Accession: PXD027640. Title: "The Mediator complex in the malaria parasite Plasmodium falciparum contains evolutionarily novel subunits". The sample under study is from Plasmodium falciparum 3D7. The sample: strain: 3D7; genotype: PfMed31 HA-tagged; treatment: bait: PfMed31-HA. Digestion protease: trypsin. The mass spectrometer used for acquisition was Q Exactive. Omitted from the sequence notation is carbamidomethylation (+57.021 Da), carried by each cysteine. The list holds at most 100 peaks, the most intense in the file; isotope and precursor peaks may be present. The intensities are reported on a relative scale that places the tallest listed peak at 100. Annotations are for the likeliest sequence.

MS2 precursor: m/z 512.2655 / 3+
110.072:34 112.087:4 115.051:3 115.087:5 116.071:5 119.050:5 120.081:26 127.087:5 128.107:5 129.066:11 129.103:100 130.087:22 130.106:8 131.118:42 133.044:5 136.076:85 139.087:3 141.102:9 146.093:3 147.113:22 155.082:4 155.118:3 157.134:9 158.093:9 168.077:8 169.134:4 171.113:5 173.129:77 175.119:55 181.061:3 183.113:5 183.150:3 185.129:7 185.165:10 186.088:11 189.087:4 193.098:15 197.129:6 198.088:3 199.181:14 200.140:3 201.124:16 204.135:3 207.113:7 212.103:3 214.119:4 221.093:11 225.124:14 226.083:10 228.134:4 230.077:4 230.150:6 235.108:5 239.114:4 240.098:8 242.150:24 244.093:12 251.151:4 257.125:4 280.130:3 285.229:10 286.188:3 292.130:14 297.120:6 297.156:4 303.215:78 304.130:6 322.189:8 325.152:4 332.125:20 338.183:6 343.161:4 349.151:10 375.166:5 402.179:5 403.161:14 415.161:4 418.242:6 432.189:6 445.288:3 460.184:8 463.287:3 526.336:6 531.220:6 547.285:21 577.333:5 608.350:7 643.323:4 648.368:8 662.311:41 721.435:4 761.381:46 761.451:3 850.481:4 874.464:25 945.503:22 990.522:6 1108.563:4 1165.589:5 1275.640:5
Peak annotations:
Imm-R-NH3: 112.087
Imm-Y: 136.076
y1-NH3: 158.093
y1: 175.119
b2-NH3: 225.124
b2: 242.150
y2-NH3: 286.188
int GYA: 292.130
y2: 303.215
int QGY: 349.151
y3: 418.242
y4: 547.285
b6-H2O: 643.323
y5: 662.311
y6: 761.381
y7: 874.464
y8: 945.503
y9: 1108.563
y10: 1165.589
y11-H2O: 1275.640
Proposed sequence: LQQGYALVDEDKR
Conf.: 0.99
Formula: C66H107N19O23 | Error: -2.6 ppm | Share of listed intensity explained: 38% | Bonds covered: 11 of 12 | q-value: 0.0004 | Protein match: ATP-dependent RNA helicase (PF3D7_0630900, C6KTE4) | Residues: 366-378 | Order not shown by the fragments: L1-Q2